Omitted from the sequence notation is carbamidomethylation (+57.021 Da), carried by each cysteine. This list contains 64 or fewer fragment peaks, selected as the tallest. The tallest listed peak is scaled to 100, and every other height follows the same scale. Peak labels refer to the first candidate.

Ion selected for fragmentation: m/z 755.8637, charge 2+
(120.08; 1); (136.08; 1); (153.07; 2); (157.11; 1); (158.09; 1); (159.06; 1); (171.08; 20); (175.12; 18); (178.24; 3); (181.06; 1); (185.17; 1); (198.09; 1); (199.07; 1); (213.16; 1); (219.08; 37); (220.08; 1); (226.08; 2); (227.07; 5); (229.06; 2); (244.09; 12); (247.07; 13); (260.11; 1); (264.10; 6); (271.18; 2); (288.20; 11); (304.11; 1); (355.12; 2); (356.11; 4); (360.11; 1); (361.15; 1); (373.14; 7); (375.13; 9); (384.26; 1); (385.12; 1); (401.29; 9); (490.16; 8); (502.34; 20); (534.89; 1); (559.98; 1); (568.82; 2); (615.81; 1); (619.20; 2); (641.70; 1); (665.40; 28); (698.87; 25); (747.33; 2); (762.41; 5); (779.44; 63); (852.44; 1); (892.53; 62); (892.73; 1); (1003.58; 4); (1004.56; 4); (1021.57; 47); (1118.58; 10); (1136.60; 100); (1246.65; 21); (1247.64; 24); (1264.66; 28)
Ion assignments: 1136.60 (y9) | 779.44 (y6) | 892.53 (y7) | 1021.57 (y8) | 219.08 (a2) | 1264.66 (y10) | 665.40 (y5) | 1247.64 (y10-NH3) | 1246.65 (y10-H2O) | 502.34 (y4) | 175.12 (y1) | 247.07 (b2) | 244.09 (int. QD) | 288.20 (y2) | 401.29 (y3) | 375.13 (b3) | 490.16 (b4) | 373.14 (int. QDE) | 762.41 (y6-NH3) | 619.20 (b5) | 355.12 (int. QDE-H2O) | 229.06 (b2-H2O) | 271.18 (y2-NH3) | 136.08 (immonium Y) | 260.11 (int. MQ) | 384.26 (y3-NH3) | 158.09 (y1-NH3) | 157.11 (y1-H2O)
Call: DMQDELNYTIIR
Confidence: very high, 99%
Other possibilities: none
Modified residues: none | Elemental formula: C64H103N17O23S | Species: Trichoplusia ni | Order not shown by the fragments: D1-M2

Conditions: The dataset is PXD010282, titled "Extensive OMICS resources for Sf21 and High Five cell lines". The study's record names Spodoptera frugiperda and Trichoplusia ni. Conditions of this sample: strain: High Five; material: cells; extract: tryptic peptides, high pH reversed-phase prefractionated; method: MaxQuant Andromeda peak list, HCD FTMS. Proteins were subjected to digestion with trypsin. These are deconvoluted peaks, so an ion of higher charge, the precursor included, can appear at its 1+ m/z.